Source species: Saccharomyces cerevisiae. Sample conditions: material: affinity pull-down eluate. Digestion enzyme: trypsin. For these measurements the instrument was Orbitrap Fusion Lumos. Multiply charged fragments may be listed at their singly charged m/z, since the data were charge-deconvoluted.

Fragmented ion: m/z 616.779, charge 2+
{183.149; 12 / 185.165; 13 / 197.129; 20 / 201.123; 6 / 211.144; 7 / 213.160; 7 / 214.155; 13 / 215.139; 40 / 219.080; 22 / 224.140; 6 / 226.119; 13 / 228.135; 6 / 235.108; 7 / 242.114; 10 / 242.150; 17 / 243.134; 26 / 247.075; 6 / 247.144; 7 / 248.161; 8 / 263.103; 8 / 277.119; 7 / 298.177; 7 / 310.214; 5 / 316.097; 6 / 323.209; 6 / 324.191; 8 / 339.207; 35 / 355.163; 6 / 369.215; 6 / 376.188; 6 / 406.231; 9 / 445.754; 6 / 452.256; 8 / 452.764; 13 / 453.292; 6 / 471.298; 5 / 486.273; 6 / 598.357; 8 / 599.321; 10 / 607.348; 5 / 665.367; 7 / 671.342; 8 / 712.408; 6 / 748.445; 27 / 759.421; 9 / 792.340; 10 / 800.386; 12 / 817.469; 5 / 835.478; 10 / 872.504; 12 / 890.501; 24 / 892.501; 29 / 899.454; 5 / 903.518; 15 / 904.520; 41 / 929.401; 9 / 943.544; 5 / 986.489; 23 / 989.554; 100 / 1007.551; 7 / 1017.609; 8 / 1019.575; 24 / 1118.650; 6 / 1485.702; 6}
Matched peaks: y5 = 671.342; y6 = 800.386; y7 = 899.454; y8 = 986.489; b2 = 247.075; b3-H2O = 316.097; a2 = 219.080
Best hit: DMSVETFFEK, probability 90%
Modifications: none
Molecular formula: C55H81N11O19S
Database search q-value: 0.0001
Measured neutral mass: 1231.543 Da
Residues whose order the peaks leave open: D1-M2, T6-K10